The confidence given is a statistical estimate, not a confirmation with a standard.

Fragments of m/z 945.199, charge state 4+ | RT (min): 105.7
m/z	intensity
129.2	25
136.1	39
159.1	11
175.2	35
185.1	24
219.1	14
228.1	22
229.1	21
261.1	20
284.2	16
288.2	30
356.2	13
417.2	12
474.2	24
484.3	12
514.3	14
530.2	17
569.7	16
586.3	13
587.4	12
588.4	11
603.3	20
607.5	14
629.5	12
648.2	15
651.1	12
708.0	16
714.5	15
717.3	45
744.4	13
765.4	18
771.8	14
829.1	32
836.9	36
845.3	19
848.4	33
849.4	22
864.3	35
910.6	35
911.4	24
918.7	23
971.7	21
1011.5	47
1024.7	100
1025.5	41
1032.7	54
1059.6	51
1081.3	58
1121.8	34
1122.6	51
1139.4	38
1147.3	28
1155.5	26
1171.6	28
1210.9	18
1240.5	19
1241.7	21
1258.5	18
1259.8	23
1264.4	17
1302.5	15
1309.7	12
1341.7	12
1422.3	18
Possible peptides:
1) FAEKEELM[Oxidation]LVHSLEYIDLMETTQYMNEGELR, probability 55%
2) FAEKEELMLVHSLEYIDLM[Oxidation]ETTQYMNEGELR, probability 45%
Too few site-determining ions to place the modification firmly.
Protein: Protein deacetylase HDAC6 (HDAC6, Q9UBN7)
Location: 135-165
Species: Homo sapiens
Precursor neutral mass: 3776.767 Da
Peak assignments, assuming the first:
y1	175.2
y2	288.2
y3	417.2
y4	474.2
y5	603.3
y6	717.3
y7	848.4
y8	1011.5
y9	1139.4
y10	1240.5
y11	1341.7
b2	219.1
b14^2	836.9
b15^2	918.7
b17^2	1032.7
b26^3	1059.6
y5-NH3	586.3
imm Y	136.1
y7 13C	849.4

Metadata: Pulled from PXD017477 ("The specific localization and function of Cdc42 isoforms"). This sample is of Homo sapiens origin. The sample: strain: HEK; material: cell lysate; extract: GFP-Trap immunoprecipitation, on-bead trypsin/LysC digest; time: 2 days after transfection. Protease for the digest: trypsin. MS instrument: Orbitrap Fusion | fragmentation: HCD. Fragment m/z values are accurate only to about 0.5.